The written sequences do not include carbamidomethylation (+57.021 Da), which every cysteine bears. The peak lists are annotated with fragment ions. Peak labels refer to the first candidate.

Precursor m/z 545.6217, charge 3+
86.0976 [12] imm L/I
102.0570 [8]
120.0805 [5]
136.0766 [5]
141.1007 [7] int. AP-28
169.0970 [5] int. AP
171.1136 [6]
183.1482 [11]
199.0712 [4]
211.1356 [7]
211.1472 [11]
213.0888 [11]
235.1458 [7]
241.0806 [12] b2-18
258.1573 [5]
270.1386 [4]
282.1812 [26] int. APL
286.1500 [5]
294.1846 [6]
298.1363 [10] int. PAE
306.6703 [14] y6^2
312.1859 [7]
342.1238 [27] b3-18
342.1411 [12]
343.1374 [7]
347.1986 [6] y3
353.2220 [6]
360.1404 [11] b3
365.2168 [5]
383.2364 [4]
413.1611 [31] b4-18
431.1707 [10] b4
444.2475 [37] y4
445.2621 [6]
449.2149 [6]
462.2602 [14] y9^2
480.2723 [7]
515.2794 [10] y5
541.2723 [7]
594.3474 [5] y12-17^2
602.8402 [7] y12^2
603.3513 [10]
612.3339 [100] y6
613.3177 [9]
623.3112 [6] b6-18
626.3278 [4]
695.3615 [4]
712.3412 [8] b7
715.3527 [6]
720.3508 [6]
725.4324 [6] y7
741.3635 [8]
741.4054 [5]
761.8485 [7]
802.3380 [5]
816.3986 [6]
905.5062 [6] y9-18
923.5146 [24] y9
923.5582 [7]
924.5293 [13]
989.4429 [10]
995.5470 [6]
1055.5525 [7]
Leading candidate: [Acetyl]-SETAPLAPTIPAPAEK
Probability correct: 99%
Modifications: acetylation on the N-terminus
Elemental formula: C73H119N17O25
Error: -8.0 ppm
Matched intensity: 59%
Backbone bonds with an ion: 8 of 15
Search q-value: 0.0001
Taxon: Homo sapiens

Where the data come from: The sample comes from Homo sapiens. Proteins were proteolysed with trypsin. Spectra from TripleTOF 5600.